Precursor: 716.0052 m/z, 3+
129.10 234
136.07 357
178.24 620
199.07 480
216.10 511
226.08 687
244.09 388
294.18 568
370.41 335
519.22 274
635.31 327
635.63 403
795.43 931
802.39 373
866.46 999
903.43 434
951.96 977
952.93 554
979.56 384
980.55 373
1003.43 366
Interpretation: ENPDGTKDYM[Oxidation]LASESVVFK
Certainty: highly likely
Modified residues: oxidation on M10; Chemical formula: C93H144N22O34S; Calculated mass: 2144.9936 Da; Error: +0.1 ppm; Backbone bonds with an ion: 6 of 18; Measured neutral mass: 2144.994 Da
Fragment matches:
136.07 imm Y
216.10 a2
226.08 b2-H2O
244.09 b2
294.18 y2
795.43 y7
866.46 y8
903.43 y16 2+
951.96 y17 2+
979.56 y9

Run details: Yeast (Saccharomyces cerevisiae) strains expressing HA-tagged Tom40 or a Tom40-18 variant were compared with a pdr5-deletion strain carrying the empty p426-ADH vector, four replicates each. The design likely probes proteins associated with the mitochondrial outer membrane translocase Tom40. Experimental condition: organism: Saccharomyces cerevisiae. For digestion, trypsin was used. Dissociation method: HCD.